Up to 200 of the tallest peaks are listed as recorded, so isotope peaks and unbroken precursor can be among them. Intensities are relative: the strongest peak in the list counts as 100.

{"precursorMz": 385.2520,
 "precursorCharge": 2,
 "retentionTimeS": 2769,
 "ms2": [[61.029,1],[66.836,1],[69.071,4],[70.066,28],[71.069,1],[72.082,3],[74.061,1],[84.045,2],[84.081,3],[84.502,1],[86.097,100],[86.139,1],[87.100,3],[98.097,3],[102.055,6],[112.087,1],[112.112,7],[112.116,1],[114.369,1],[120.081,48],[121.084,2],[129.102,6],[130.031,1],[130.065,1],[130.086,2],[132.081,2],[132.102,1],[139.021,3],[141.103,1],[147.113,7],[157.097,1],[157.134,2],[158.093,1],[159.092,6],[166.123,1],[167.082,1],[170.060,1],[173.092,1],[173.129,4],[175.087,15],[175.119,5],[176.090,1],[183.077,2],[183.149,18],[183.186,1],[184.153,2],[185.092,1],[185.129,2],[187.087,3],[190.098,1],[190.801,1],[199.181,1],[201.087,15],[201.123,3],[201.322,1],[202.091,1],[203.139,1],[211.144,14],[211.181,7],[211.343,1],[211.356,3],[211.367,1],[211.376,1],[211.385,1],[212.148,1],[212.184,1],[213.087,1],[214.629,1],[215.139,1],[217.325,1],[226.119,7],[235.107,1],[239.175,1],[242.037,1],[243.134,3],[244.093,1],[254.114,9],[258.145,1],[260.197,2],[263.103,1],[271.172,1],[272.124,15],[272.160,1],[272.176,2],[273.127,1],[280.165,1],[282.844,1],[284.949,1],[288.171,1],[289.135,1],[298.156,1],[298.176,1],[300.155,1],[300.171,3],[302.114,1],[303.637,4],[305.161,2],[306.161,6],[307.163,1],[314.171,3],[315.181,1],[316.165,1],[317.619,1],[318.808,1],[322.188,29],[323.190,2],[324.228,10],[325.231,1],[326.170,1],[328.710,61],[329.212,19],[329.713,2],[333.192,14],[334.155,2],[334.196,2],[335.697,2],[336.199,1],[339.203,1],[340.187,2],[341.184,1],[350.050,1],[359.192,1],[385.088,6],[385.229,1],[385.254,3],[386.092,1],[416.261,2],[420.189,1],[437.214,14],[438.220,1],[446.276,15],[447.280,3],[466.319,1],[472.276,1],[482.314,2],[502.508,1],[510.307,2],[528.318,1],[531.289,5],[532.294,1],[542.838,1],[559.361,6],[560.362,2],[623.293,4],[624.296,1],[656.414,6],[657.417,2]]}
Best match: IPIISAR
Match probability: 95%
PTMs: none | Calculated mass: 768.4858 Da | Precursor mass error: +4.8 ppm | Matched intensity: 51% | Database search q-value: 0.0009 | Source protein: Protein translocase subunit SecY (secY, P77964) | Protein's organism: Synechocystis sp.
What each peak is: immonium P (70.066), immonium P iso1 (71.069), immonium L/I (86.097), immonium L/I iso1 (87.100), immonium R-NH3 (112.087), y1-NH3 (158.093), IS-CO internal (173.129), y1 (175.119), a2 (183.149), a2 iso1 (184.153), IS internal (201.123), b2 (211.144), ISA internal (272.160), y3-H2O (315.181), y3-NH3 (316.165), b3 (324.228), b3 iso1 (325.231), y6^2 (328.710), y6^2 iso1 (329.212), y6^2 iso2 (329.713), y3 (333.192), y3 iso1 (334.196), precursor^2 (385.254), y4 (446.276), y4 iso1 (447.280), y5 (559.361), y5 iso1 (560.362), y6 (656.414), y6 iso1 (657.417)

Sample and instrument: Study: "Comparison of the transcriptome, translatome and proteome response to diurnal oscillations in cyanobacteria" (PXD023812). The sample under study is from Synechocystis sp. PCC 6803 substr. GT-I. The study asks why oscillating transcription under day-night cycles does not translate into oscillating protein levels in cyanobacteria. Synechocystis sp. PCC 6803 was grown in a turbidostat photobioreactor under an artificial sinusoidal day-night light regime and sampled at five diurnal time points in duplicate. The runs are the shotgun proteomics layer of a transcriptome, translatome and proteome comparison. Protein cleavage by trypsin. How were the spectra acquired? On Q Exactive HF, using HCD.